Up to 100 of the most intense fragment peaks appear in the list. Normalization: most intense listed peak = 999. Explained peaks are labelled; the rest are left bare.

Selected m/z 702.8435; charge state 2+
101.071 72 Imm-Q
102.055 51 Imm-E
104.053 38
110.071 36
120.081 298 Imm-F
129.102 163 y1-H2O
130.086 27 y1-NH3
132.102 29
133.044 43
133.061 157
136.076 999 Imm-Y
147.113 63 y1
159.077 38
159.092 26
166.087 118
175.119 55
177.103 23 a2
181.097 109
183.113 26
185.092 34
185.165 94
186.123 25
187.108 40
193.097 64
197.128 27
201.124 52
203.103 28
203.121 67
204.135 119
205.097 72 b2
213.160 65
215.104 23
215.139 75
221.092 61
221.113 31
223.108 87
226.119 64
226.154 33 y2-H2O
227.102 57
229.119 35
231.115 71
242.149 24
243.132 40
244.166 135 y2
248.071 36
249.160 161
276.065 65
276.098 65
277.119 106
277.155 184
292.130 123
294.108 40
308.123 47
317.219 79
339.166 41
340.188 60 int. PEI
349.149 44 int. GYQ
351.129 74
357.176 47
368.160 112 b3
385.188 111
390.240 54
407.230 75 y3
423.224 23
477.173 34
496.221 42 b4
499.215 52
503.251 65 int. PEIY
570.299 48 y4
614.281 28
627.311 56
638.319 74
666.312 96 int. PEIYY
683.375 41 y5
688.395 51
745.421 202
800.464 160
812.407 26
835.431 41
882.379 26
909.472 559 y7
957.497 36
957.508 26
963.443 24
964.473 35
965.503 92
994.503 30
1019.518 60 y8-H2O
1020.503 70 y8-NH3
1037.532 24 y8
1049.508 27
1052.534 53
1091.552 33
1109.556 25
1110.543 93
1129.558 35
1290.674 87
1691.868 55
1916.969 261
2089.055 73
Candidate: FGYQPEIYYPK
Reliability: 0.99
Could also be: n/a
Chemical formula: C70H93N13O18 | Calculated monoisotopic mass: 1403.6762 Da | Matched intensity: 40% | Bonds covered: 8 of 10 | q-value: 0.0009 | Taxon: Nematostella vectensis | Neutral mass: 1403.672 Da

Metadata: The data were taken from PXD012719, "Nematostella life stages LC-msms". This sample is of Nematostella vectensis origin. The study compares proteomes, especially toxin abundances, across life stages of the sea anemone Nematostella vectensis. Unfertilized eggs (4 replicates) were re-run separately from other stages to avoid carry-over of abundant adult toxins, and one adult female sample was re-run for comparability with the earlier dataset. The enzyme used for digestion was trypsin. Acquired on Q Exactive. Charge deconvolution was applied to those fragments whose charge was readable.